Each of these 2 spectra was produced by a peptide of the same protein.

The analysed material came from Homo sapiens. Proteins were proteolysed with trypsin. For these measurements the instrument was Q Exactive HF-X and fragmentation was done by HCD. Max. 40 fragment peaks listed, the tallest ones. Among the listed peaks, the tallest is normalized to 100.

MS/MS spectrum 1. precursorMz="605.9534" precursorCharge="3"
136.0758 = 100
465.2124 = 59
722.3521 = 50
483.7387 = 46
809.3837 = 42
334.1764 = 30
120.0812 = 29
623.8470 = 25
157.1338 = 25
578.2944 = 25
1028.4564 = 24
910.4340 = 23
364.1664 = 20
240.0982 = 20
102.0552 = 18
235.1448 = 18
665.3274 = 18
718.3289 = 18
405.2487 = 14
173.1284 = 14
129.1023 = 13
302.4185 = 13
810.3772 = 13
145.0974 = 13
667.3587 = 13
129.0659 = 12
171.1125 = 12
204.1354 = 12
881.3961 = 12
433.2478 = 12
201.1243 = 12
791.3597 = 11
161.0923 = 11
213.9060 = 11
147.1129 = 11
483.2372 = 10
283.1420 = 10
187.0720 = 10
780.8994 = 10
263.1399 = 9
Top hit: LGYVTADGETSGSITC[Carbamidomethyl]GK
How sure: very high
What each peak is: 102.0552 imm(E); 129.1023 y1-H2O; 136.0758 imm(Y); 147.1129 y1; 171.1125 b2; 173.1284 internal-VT-CO; 187.0720 internal-AD; 201.1243 internal-VT; 204.1354 y2; 235.1448 internal-YV-CO; 263.1399 internal-YV; 334.1764 b3; 364.1664 y3; 405.2487 a4; 433.2478 b4; 465.2124 y4; 578.2944 y5; 665.3274 y6; 722.3521 y7; 791.3597 y8-H2O; 809.3837 y8; 910.4340 y9

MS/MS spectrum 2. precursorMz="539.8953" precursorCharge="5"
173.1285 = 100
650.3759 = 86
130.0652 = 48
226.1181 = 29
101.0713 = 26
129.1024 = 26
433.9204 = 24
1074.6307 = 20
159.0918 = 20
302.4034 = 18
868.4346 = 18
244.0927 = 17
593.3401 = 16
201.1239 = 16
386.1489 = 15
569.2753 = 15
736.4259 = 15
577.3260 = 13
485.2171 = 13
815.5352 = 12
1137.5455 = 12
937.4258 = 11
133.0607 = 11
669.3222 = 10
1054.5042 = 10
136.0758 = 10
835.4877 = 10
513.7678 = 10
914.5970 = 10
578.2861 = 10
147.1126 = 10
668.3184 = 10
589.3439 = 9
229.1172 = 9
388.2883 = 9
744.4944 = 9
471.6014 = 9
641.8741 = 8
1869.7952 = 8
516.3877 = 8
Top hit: SITC[Carbamidomethyl]IHGVWTQLPQC[Carbamidomethyl]VAIDKLKK
How sure: very high
What each peak is: 101.0713 imm(Q); 129.1024 y1-H2O; 147.1126 y1; 159.0918 imm(W); 173.1285 a2; 201.1239 b2; 226.1181 internal-PQ; 229.1172 internal-ID; 386.1489 internal-PQC[Carbamidomethyl]; 388.2883 y3; 433.9204 y11(3+); 485.2171 internal-PQC[Carbamidomethyl]V; 516.3877 y4; 569.2753 b10-H2O(2+); 578.2861 b10(2+); 593.3401 y10-NH3(2+); 650.3759 y11(2+); 744.4944 y6; 815.5352 y7; 868.4346 b8; 914.5970 y8; 1054.5042 b9; 1074.6307 y9; 1137.5455 b10-H2O

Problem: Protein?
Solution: Complement factor H (CFH, P08603).

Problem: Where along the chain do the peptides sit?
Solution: LGYVTADGETSGSITCGK (479-496), SITCIHGVWTQLPQCVAIDKLKK (730-752).

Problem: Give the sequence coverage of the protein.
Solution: Of the 1231 residues in the protein, the peptides cover 41, or 3%.